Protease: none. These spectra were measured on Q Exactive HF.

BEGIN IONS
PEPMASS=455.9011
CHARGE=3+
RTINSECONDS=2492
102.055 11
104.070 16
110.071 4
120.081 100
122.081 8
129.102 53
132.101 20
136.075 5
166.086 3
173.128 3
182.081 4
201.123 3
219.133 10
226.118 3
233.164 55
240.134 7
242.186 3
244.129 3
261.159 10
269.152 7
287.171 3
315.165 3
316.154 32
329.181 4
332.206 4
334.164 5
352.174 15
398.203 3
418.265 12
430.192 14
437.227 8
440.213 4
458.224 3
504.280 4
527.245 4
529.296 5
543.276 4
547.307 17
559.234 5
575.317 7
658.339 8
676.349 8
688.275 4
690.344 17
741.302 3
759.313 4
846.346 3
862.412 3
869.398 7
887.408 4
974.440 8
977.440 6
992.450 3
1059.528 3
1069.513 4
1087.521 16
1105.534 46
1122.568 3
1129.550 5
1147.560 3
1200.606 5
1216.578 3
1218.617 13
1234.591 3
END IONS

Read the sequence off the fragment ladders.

The neutral mass of the precursor (m/z 455.9011, 3+) is 1364.681 Da.

y series (read from the C-terminus; start 19.018, water plus a proton):
y1 132.101: +113.083 = L/I
y2 219.133: +87.032 = S
y4 418.265: +199.132 = a gap that may be A + K (this step gives no order)
y5 547.307: +129.042 = E
y6 676.349: +129.042 = E
y? 862.412: +186.063 = a gap that may be W, or A + D, or E + G (this step gives no order)
y? 977.440: +115.028 = D
y? 1105.534: +128.094 = K
y? 1218.617: +113.083 = L/I
Remaining mass between the last y ion and MH+: 147.07 = F

b ions read from the N-terminal end; the starting point is a proton (1.007):
b2 261.159: +260.152 = a gap that may be F + L/I (this step gives no order)
b4 504.280: +243.121 = a gap that may be D + K, or R + S (this step gives no order)
b5 575.317: +71.037 = A
b6 690.344: +115.027 = D
b? 1147.560: +457.216 = unidentified residues
b? 1234.591: +87.031 = S
Delta (MH+ - H2O - last b): 113.09 = L/I

Reading, N- to C-terminus: FLKDADEE<gap 199.132>SL (unresolved stretches are given as masses). I and L are not distinguished.

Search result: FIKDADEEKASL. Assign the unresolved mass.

The gap of 199.132 is KA, calculated 199.132.
Calculated mass 1364.682 Da; observed 1364.681 Da.

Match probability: 99%
Assigned peaks: imm. E at 102.055; imm. F at 120.081; y1+ at 132.101; y2-H2O+ at 201.123; y2+ at 219.133; a2+ at 233.164; internal IK at 242.186; b4-NH3++ at 244.129; b2+ at 261.159; internal KAS at 287.171; internal KDA at 315.165; internal EKA at 329.181; y4+ at 418.265; internal KDAD at 430.192; internal EEKA at 458.224; b4+ at 504.280; y5-H2O+ at 529.296; y5+ at 547.307; b5+ at 575.317; y6-H2O+ at 658.339; y6+ at 676.349; b6+ at 690.344; y8+ at 862.412; y9+ at 977.440; y10-H2O+ at 1087.521; y10+ at 1105.534; b10-H2O+ at 1129.550; b10+ at 1147.560; y11-H2O+ at 1200.606; b11-H2O+ at 1216.578; y11+ at 1218.617; b11+ at 1234.591